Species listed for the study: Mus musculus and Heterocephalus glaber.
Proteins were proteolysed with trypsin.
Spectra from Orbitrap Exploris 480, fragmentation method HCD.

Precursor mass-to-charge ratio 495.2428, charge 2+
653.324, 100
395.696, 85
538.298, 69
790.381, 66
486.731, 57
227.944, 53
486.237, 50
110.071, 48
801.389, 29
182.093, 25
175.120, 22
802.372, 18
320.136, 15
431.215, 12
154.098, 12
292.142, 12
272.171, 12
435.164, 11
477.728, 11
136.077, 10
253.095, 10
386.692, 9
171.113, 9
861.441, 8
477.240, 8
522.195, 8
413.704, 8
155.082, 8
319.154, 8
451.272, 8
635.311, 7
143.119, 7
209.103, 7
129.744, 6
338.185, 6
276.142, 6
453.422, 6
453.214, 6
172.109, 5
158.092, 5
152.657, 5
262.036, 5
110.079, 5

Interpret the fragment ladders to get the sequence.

With a charge of 2+, the precursor at m/z 495.2428 amounts to 988.471 Da as a neutral molecule.

Reading the y ions from the C-terminus, with water plus a proton (19.018) as the start:
y1 175.120: +156.102 = R
y2 338.185: +163.065 = Y
y3 451.272: +113.087 = L/I
y4 538.298: +87.026 = S
y5 653.324: +115.026 = D
y6 790.381: +137.057 = H
From the last y ion up to MH+: 199.10 = maybe A + Q; order not shown

These singly charged ions give only part of the sequence: [gap 199.10]HDSLYR. L = Leu or Ile.

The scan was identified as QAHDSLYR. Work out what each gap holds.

Gap 199.10 -> QA (199.096)
Whole peptide: calculated 988.473 Da, measured 988.471.

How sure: almost certain, 99%
What each peak is:
110.071,immonium H
136.077,immonium Y
158.092,y1-NH3
172.109,a2
175.120,y1
182.093,b2-H2O
209.103,internal AH
253.095,internal HD
319.154,b3-H2O
320.136,b3-NH3
338.185,y2
386.692,y6-H2O^2
395.696,y6^2
431.215,y7^2
435.164,b4-NH3
451.272,y3
486.237,p-H2O^2
486.731,p-NH3^2
522.195,b5-NH3
538.298,y4
635.311,y5-H2O
653.324,y5
790.381,y6